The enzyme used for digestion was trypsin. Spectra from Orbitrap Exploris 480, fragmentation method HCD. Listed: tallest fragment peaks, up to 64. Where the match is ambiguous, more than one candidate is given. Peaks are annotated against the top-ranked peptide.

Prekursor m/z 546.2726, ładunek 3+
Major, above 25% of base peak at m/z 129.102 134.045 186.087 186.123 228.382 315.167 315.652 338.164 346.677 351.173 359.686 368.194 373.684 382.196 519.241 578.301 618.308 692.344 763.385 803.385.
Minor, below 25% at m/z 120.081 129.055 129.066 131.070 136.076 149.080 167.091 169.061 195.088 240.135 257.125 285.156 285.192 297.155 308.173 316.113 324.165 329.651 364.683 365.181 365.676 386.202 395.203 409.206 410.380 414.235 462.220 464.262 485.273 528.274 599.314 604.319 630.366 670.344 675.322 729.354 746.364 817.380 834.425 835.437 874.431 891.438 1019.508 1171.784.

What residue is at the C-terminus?
The residue is aspartate (D).

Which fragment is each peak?
129.066 internal AG, 134.045 y1, 167.091 internal GH-CO, 186.087 internal NA, 186.123 internal GK, 195.088 internal GH, 257.125 internal NAA, 285.156 internal GQV, 285.192 internal VGK, 297.155 internal GKE-H2O, 308.173 b3, 315.167 internal GKE, 316.113 y3-H2O, 338.164 b7-NH3²⁺, 346.677 b7²⁺, 364.683 y7-H2O²⁺, 365.181 y7-NH3²⁺, 373.684 y7²⁺, 382.196 b8²⁺, 386.202 internal GKEA, 409.206 b9-NH3²⁺, 414.235 internal VGKE, 462.220 y4, 464.262 b5, 519.241 y5, 578.301 b6, 618.308 y6, 675.322 b7-NH3, 692.344 b7, 729.354 y7-NH3, 746.364 y7, 763.385 b8, 803.385 y8, 817.380 b9-NH3, 834.425 b9, 874.431 y9, 891.438 b10, 1019.508 b11

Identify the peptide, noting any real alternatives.
- LGHGVNNAAGQVGKEAD (confidence 0.99)

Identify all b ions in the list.
b3, b5, b6, b7, b8, b9, b10 and b11.